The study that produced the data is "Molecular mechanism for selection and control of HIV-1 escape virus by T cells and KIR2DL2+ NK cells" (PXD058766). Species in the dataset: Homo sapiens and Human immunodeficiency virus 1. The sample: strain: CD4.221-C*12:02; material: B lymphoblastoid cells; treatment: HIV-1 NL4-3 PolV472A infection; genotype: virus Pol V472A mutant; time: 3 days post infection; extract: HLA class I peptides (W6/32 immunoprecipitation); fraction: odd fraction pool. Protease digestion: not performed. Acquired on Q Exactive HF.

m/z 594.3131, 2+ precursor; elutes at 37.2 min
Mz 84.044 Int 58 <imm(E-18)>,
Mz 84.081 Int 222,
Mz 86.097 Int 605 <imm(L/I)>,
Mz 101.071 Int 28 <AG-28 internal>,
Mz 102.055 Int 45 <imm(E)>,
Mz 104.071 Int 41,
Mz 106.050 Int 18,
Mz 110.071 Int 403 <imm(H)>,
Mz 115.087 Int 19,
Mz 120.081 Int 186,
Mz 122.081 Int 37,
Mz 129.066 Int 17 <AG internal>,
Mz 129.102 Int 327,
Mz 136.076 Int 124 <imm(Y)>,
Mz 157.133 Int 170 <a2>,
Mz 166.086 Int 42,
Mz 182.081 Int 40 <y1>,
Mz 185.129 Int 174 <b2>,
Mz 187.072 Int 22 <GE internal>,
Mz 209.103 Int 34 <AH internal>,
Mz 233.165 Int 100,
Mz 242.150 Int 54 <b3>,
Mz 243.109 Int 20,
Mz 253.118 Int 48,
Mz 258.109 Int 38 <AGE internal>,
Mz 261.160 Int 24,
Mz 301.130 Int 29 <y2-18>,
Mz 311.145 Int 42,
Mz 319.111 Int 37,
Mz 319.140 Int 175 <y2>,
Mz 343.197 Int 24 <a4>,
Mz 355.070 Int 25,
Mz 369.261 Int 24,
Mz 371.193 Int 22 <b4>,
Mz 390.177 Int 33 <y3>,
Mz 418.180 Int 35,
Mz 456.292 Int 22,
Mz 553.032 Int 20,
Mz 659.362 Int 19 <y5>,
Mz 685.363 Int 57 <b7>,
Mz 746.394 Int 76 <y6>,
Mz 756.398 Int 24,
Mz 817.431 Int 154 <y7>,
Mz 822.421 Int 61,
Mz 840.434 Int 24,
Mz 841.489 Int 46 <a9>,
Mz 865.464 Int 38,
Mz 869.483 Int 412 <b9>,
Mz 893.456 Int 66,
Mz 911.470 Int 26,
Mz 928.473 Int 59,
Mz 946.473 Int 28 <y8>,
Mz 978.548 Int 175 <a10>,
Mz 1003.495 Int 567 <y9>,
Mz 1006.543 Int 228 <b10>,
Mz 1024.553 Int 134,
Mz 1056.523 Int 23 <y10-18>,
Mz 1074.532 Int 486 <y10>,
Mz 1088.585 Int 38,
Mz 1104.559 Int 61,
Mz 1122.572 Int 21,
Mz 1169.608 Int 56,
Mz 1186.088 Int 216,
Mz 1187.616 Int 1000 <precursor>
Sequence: IAGEASRLAHY [secure, 99%]
Modified residues: none | Calculated mass: 1186.6095 Da | Backbone bonds with an ion: 10 of 10 | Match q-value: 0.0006